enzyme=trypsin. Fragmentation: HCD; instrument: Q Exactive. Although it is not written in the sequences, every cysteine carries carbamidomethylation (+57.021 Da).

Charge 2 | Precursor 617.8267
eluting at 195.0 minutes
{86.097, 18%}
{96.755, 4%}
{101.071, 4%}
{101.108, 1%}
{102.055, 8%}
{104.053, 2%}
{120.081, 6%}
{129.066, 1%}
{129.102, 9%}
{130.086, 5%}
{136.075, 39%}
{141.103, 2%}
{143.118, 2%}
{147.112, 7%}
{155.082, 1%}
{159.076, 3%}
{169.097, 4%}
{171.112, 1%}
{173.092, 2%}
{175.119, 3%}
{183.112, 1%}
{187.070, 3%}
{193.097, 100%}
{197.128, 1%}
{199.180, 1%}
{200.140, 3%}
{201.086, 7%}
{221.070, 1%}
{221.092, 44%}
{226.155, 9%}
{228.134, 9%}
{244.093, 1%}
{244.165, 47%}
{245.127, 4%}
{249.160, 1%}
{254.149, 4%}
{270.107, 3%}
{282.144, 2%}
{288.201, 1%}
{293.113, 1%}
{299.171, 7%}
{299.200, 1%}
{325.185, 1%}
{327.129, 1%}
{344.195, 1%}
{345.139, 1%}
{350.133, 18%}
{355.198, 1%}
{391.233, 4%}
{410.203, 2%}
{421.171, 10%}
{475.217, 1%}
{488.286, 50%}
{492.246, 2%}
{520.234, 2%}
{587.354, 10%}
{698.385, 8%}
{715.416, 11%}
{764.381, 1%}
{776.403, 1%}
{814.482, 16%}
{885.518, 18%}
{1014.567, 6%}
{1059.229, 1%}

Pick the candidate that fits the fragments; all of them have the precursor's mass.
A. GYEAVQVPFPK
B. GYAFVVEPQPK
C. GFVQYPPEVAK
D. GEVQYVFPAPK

A, namely GYEAVQVPFPK. Matched ions (b and y): 13 for A, 4 for B, 1 for C and 3 for D.

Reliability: 99%
Matched peaks: y1+ 147.112 | y2+ 244.165 | y3+ 391.233 | y4+ 488.286 | y5+ 587.354 | y6+ 715.416 | y7+ 814.482 | y8+ 885.518 | y9+ 1014.567 | b2+ 221.092 | b3+ 350.133 | b4+ 421.171 | b5+ 520.234 | y1-H2O+ 129.102 | y1-NH3+ 130.086 | y2-H2O+ 226.155 | y6-NH3+ 698.385 | a2+ 193.097 | a5+ 492.246 | int(AV-CO) 143.118 | int(AV) 171.112 | int(EA-CO) 173.092 | int(VP) 197.128 | int(VQ-CO) 200.140 | int(EA) 201.086 | int(VQ) 228.134 | int(PF) 245.127 | int(YE) 293.113 | int(AVQ) 299.171 | int(QVP) 325.185 | int(VPF) 344.195 | immonium Q 101.071 | immonium K 101.108 | immonium E 102.055 | immonium F 120.081 | immonium Y 136.075